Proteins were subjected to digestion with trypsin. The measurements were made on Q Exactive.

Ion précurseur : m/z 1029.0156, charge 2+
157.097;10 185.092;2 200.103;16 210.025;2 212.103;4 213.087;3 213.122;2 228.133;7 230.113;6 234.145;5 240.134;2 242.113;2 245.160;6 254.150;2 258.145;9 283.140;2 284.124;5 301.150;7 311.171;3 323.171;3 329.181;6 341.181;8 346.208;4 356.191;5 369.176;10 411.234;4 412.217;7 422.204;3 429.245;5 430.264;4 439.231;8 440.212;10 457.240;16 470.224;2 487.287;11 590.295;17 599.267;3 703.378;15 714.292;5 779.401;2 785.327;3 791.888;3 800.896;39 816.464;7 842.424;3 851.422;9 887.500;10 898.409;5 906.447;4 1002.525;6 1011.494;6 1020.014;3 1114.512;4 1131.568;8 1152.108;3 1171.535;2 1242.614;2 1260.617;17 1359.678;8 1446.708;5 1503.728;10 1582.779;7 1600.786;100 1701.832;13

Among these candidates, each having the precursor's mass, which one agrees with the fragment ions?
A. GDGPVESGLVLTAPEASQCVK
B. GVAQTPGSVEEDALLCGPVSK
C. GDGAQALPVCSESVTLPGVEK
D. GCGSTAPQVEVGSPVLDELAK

The answer is B, GVAQTPGSVEEDALLCGPVSK.

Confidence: 99%
Assigned peaks: b2 157.10; int AQ 200.10; int QT-H2O 212.10; b3 228.13; int QT 230.11; y2 234.15; int PGS 242.11; int GPV 254.15; int AQT-H2O 283.14; int AQT 301.15; int PGSV 341.18; b4 356.19; a5 429.25; y4 430.26; b5-H2O 439.23; b5-NH3 440.21; b5 457.24; int PGSVE 470.22; y5 487.29; y6 590.30; int PGSVEE 599.27; y7 703.38; b9-H2O 779.40; y16-H2O++ 791.89; y16++ 800.90; y8 816.46; y17++ 851.42; y9 887.50; y18-H2O++ 906.45; y10 1002.53; parent-H2O++ 1020.01; y11 1131.57; y12 1260.62; y13 1359.68; y14 1446.71; y15 1503.73; y16-H2O 1582.78; y16 1600.79; y17 1701.83